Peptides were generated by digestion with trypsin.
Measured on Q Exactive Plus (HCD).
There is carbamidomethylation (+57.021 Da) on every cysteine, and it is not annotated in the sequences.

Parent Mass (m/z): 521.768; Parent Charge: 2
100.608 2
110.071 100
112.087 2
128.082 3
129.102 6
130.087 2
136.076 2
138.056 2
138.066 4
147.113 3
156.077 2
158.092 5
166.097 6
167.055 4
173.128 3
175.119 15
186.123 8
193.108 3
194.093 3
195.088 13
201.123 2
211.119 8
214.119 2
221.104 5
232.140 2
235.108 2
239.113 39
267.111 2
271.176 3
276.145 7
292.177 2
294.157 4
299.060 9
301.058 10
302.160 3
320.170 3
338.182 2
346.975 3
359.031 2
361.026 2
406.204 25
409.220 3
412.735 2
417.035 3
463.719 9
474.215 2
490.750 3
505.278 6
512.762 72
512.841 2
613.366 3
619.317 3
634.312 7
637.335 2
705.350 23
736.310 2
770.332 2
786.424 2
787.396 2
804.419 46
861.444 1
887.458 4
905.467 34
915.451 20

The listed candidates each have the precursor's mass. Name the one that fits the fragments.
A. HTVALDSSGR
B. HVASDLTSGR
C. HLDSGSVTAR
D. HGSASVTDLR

The answer is HTVALDSSGR, option A.

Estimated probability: 99%
Explained peaks:
- Imm-H, 110.071
- Imm-R-NH3, 112.087
- y1-NH3, 158.092
- int(TV-CO), 173.128
- y1, 175.119
- int(TV), 201.123
- a2, 211.119
- b2-H2O, 221.104
- y2, 232.140
- b2, 239.113
- b3-H2O, 320.170
- b3, 338.182
- y4, 406.204
- b4, 409.220
- prec-H2O^2, 512.762
- b6-H2O, 619.317
- y6, 634.312
- b6, 637.335
- y7, 705.350
- y8-NH3, 787.396
- y8, 804.419
- y9-H2O, 887.458
- y9, 905.467